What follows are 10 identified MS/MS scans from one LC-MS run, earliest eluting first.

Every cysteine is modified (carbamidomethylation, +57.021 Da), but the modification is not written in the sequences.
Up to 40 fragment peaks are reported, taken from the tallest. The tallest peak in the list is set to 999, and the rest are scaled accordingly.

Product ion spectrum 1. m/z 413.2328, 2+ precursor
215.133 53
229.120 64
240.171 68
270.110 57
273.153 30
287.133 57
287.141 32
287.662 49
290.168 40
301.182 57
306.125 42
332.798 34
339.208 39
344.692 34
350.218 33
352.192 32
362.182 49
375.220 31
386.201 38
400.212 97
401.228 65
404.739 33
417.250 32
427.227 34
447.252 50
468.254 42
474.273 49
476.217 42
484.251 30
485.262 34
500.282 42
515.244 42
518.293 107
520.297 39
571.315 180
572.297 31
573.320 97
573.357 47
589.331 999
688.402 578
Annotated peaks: 417.250: y3, 518.293: y4, 589.331: y5, 688.402: y6, 287.133: y2-NH3, 400.212: y3-NH3, 500.282: y4-H2O, 571.315: y5-H2O, 572.297: y5-NH3
Shortlist:
- HVATLER (high, 99%)
Mass error: +0.7 ppm
Matched intensity: 60%
Bond coverage: 4 of 6
Protein: Cytosine-specific methyltransferase (CCNA_01085, A0A0H3C5I3)
Protein positions: 132-138

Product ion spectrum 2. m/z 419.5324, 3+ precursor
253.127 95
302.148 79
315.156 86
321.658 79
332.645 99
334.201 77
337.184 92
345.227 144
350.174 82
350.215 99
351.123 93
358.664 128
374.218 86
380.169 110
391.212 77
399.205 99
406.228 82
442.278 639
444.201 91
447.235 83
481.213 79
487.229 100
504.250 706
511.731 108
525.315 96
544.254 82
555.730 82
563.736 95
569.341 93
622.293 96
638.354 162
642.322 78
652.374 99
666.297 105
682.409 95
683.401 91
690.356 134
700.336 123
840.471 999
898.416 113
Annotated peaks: 447.235: y5, 504.250: y6, 898.416: y10, 302.148: y3-NH3, 487.229: y6-NH3, 563.736: y12-NH3^2+
Shortlist:
- INMEAGHGGASGR (fairly high, 90%)
Mass error: +2.1 ppm
Matched intensity: 20%
Bond coverage: 3 of 12
Protein: Protease II PtrB (ptrB, A0A0H3C724)
Protein positions: 693-705

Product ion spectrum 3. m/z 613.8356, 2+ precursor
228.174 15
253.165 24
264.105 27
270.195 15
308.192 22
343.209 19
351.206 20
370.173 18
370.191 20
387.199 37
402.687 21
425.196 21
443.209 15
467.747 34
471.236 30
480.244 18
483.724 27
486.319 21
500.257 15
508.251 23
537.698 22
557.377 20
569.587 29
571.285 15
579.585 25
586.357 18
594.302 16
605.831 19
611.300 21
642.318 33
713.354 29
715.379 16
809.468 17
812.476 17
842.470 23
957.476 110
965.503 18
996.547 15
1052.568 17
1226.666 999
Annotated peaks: 387.199: y3, 642.318: y6, 713.354: y7, 957.476: y9, 270.195: b2, 1052.568: b10, 370.173: y3-NH3, 253.165: b2-NH3, 1226.666: precursor
Shortlist:
- LRPFAPSAPDR (fairly high, 90%)
Mass error: -0.1 ppm
Matched intensity: 67%
Bond coverage: 5 of 10
Protein: HAD family hydrolase (CCNA_02548, A0A0H3CA24)
Protein positions: 185-195

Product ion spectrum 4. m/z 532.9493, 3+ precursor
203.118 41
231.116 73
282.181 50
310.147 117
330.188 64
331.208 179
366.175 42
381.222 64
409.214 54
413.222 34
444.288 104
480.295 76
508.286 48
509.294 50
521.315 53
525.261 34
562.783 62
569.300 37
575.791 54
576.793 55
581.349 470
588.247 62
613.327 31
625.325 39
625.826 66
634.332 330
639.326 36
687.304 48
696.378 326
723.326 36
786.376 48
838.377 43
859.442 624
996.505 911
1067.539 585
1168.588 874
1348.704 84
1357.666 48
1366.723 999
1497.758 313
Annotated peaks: 331.208: y3, 444.288: y4, 581.349: y5, 696.378: y6, 859.442: y7, 996.505: y8, 1067.539: y9, 1168.588: y10, 634.332: y11^2+, 1366.723: y12, 1497.758: y13, 231.116: b2, 330.188: b3, 525.261: y9-H2O^2+, 575.791: y10-H2O^2+, 625.325: y11-H2O^2+, 625.826: y11-NH3^2+, 1348.704: y12-H2O, 203.118: a2, 366.175: internal DHL
Shortlist:
- VMVVTAHYDHLGVR (high, 99%)
Mass error: +1.2 ppm
Matched intensity: 86%
Bond coverage: 11 of 13
Protein: Aminopeptidase (CCNA_02588, A0A0H3CB14)
Protein positions: 106-119

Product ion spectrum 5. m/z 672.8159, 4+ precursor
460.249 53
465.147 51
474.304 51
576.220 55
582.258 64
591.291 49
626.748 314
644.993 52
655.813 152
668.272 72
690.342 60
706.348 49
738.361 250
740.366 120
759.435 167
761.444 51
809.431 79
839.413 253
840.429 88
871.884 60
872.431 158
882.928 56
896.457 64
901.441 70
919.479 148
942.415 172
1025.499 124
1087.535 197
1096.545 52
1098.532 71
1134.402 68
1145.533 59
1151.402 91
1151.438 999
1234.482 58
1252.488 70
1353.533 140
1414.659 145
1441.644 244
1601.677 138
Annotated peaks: 474.304: y4, 759.435: y7, 919.479: y8, 591.291: b12^2+, 655.813: b13^2+, 1441.644: b14, 1601.677: b15, 901.441: y8-H2O
Shortlist:
- RVEGADRPGADGEMCPACGDLSLVR (fairly high, 90%)
Mass error: +4.9 ppm
Matched intensity: 20%
Bond coverage: 7 of 24
Protein: Vitamin B12-dependent ribonucleotide reductase (CCNA_01966, A0A0H3C970)
Protein positions: 860-884

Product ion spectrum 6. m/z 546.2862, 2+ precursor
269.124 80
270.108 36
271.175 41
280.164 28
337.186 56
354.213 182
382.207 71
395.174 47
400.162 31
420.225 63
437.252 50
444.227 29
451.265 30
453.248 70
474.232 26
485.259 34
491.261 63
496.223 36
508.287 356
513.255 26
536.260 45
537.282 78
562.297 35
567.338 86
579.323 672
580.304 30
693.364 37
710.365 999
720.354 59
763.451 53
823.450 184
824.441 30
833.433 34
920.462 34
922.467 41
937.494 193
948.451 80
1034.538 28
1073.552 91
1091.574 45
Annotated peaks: 451.265: y3, 508.287: y4, 579.323: y5, 710.365: y6, 823.450: y7, 937.494: y8, 1034.538: y9, 269.124: b3, 382.207: b4, 513.255: b5, 271.175: y2-NH3, 491.261: y4-NH3, 562.297: y5-NH3, 920.462: y8-NH3, 496.223: b5-NH3, 354.213: a4, 537.282: precursor-H2O^2+
Shortlist:
- GPNIMAGYLR (high, 99%)
Mass error: -1.4 ppm
Matched intensity: 74%
Bond coverage: 7 of 9
Protein: Acyl-acyl carrier protein synthetase (CCNA_01807, A0A0H3C7G6)
Protein positions: 370-379

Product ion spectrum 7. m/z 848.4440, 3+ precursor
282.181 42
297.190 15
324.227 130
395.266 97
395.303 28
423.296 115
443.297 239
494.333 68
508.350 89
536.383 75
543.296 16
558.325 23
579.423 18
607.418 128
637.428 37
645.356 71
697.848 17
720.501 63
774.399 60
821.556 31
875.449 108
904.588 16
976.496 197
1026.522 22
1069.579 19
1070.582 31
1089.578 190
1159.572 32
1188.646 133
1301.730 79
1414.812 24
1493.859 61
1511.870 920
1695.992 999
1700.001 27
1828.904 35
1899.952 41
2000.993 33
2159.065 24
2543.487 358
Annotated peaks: 1026.522: y9, 697.848: y13^2+, 1828.904: y17, 1899.952: y18, 2000.993: y19, 2159.065: y21
Shortlist:
- LLSASATAFSLSPEAAHTLNADLDK (fairly high, 90%)
Mass error: +7.3 ppm
Matched intensity: 4%
Bond coverage: 6 of 24
Protein: Succinyl-CoA:coenzyme A transferase (CCNA_03840, A0A0H3CG62)
Protein positions: 319-343
Likely co-fragmented peptide: AIPILVLTTESDPAKK, charge 2, m/z 848.50; its peaks: 282.181: b3, 395.266: b4, 443.297: y4, 508.350: b5, 558.325: y5, 607.418: b6, 645.356: y6, 720.501: b7, 774.399: y7, 821.556: b8, 875.449: y8, 976.496: y9, 1089.578: y10, 1188.646: y11, 1301.730: y12, 1414.812: y13, 1511.870: y14

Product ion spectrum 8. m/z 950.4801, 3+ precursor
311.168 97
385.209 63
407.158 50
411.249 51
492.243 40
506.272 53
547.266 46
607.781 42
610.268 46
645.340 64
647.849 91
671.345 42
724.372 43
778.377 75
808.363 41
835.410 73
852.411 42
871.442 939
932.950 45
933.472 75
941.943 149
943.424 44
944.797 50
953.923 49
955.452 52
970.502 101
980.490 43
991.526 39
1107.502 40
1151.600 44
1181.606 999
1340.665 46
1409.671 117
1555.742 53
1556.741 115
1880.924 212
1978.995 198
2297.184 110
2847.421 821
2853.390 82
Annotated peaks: 411.249: y3, 645.340: y5, 871.442: y7, 970.502: y8, 1181.606: y10, 647.849: y11^2+, 385.209: b4, 1555.742: b14, 778.377: b14^2+, 1978.995: b18, 1409.671: b13-NH3, 944.797: precursor-NH3^3+, 407.158: internal NYE
Shortlist:
- GIDVNDVSHVINYELPNVPEAYVHR (fairly high, 90%)
Mass error: +1.4 ppm
Matched intensity: 53%
Bond coverage: 7 of 24
Protein: DEAD-box ATP-dependent RNA helicase RhpA (CCNA_00878, A0A0H3C5T6)
Protein positions: 308-332

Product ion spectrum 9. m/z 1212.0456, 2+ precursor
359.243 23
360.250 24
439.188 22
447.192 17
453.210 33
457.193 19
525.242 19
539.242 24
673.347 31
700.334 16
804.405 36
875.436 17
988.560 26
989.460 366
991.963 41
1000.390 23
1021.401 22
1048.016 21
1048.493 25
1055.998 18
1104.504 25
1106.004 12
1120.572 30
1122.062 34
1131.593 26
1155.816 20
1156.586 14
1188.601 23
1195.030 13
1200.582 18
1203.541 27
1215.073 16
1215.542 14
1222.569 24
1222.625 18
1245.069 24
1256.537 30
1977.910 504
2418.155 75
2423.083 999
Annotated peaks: 359.243: y3, 804.405: y7, 875.436: y8, 1977.910: y17, 989.460: y17^2+, 1104.504: y19^2+, 1256.537: b11, 1203.541: precursor-NH3^2+, 2423.083: precursor
Shortlist:
- SQTEPPEDLMQYEAMAQDALR (fairly high, 90%)
Mass error: -0.6 ppm
Matched intensity: 73%
Bond coverage: 6 of 20
Protein: Adapter for ClpXP proteolysis of tmRNA-tagged proteins SspB (sspB, A0A0H3C8F2)
Protein positions: 2-22

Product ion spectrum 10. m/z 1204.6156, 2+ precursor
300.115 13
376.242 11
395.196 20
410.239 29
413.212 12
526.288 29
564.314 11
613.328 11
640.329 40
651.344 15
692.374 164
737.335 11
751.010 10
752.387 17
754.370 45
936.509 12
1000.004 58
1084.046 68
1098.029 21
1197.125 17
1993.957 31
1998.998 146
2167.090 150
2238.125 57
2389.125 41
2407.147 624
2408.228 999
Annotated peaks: 651.344: y5, 752.387: y6, 936.509: y8, 1998.998: y18, 1000.004: y18^2+, 2167.090: y20, 1084.046: y20^2+, 2238.125: y21, 410.239: b5, 564.314: b7, 692.374: b8, 2408.228: precursor
Shortlist:
- VAAPAPGQPGQSFTYALTFESLR (fairly high, 90%)
Mass error: -0.2 ppm
Matched intensity: 65%
Bond coverage: 8 of 22
Protein: ABC transporter, periplasmic component (CCNA_02275, A0A0H3C9E9)
Protein positions: 239-261

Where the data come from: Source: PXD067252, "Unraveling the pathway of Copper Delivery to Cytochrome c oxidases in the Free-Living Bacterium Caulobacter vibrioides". Sample organism: Caulobacter vibrioides NA1000. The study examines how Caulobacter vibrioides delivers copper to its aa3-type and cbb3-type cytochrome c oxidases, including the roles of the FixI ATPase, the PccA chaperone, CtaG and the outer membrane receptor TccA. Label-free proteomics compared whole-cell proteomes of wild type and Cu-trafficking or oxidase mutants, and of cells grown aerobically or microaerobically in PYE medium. Recorded for this sample: strain: NA1000; material: whole cells. Cleavage enzyme: trypsin. MS instrument: timsTOF Pro.